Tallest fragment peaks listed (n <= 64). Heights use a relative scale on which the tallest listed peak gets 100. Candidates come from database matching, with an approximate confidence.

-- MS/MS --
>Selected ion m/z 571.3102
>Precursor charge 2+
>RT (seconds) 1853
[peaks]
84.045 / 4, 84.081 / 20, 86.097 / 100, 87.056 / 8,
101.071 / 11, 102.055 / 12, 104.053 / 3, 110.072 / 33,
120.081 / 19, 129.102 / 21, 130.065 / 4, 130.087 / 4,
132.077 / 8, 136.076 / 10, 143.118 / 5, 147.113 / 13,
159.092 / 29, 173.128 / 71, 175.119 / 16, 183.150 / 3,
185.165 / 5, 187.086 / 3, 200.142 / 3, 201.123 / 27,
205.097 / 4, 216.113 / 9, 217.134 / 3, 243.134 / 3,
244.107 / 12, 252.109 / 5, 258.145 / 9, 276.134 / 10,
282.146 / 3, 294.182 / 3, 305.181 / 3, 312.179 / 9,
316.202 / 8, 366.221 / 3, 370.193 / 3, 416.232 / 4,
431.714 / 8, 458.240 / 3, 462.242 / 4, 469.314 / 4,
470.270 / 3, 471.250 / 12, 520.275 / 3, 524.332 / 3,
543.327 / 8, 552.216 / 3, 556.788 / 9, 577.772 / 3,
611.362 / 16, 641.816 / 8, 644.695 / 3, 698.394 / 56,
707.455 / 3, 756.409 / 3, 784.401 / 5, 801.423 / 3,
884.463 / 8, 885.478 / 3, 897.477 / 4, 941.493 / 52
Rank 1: SLGWSSLVHR
Reliability: almost certain, 99%
Modifications: none
Chemical formula: C51H80N16O14
Mass error: +1.6 ppm
Intensity explained: 61%
Source protein: Mitofusin-1 (MFN1, Q8IWA4)
Peak annotations:
| m/z | ion |
|---|---|
| 86.097 | imm L/I |
| 110.072 | imm H |
| 159.092 | imm W |
| 173.128 | a2 |
| 175.119 | y1 |
| 201.123 | b2 |
| 216.113 | int. GW-CO |
| 244.107 | int. GW |
| 258.145 | b3 |
| 312.179 | y2 |
| 462.242 | y8-H2O++ |
| 471.250 | y8++ |
| 524.332 | y4 |
| 611.362 | y5 |
| 698.394 | y6 |
| 941.493 | y8 |

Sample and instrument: The sample was taken from Homo sapiens. Conditions of this sample: run type: fraction series; strain: Hep3B; material: cells; health: hepatocellular carcinoma; method: Q Exactive, data-dependent LC-MS/MS; fraction: fraction 15. Fragmentation used: HCD.